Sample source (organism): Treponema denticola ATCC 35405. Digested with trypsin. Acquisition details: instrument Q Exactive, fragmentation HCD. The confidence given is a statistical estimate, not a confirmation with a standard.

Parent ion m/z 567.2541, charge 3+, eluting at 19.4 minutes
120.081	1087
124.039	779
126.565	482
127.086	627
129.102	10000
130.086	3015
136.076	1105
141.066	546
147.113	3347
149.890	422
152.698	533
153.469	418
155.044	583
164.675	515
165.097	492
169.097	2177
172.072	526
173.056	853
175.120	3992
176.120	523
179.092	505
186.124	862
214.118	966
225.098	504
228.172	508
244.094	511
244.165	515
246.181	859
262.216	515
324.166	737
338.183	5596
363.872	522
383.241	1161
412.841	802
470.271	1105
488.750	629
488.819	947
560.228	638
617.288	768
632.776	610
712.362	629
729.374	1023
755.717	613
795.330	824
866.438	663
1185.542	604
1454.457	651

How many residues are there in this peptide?
14 amino acid residues.

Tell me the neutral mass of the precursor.
The m/z less the proton mass (1.00728), all multiplied by 3, is 1698.740 Da.

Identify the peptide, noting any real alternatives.
VNGM(+15.99)QC(+57.02)QHC(+57.02)VSHVK, high

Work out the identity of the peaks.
{"y1-H2O+": 129.102, "y1+": 147.113, "y1-NH3+": 130.086, "y3+": 383.241, "y4+": 470.271, "y6+": 729.374, "b2+": 214.118, "a2+": 186.124, "y2+": 246.181, "VSH internal": 324.166, "y7+": 866.438, "y8-H2O++": 488.750, "y2-H2O+": 228.172}

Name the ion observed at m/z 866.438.
Peak at m/z 866.438, assigned y7+: the last 7 residues (HCVSHVK), charge 1+.

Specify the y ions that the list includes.
y1, y2, y3, y4, y6 and y7.

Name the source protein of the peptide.
P-type Cu(2+) transporter (TDE_0008, Q73RS7), residues 833 to 846.